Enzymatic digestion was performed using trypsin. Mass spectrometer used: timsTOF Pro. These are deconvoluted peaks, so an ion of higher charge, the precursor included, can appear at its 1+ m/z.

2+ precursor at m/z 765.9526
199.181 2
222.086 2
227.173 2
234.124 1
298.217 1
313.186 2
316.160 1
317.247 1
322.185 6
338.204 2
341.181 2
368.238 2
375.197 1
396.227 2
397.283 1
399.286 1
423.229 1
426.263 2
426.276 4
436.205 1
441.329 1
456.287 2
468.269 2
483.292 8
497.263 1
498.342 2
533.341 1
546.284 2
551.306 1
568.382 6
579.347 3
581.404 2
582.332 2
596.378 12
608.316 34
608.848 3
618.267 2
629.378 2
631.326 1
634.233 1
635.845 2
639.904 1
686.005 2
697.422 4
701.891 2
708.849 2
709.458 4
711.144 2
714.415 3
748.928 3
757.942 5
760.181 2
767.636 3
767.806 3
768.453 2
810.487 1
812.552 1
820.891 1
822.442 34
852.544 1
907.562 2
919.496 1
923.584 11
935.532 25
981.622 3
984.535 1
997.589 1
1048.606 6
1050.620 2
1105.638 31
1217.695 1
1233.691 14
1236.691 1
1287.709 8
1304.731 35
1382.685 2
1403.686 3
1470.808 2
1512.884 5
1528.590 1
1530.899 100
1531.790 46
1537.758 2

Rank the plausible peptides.
LLAQGLIK(+86.04)GQTFR (90%)

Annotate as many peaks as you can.
1530.899,prec
1304.731,y11
822.442,y6
608.316,y5
1105.638,y9
935.532,y7
1233.691,y10
596.378,b6
923.584,b8
483.292,b5
1287.709,y11-NH3
568.382,a6
1048.606,y8
322.185,y2
426.276,b4
709.458,b7
608.848,y10-NH3²⁺
579.347,b6-NH3
313.186,int(LAQ)
227.173,b2
199.181,a2
468.269,y7²⁺
298.217,b3
423.229,y3

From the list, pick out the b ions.
b2, b3, b4, b5, b6, b7 and b8.

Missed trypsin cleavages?
There are none.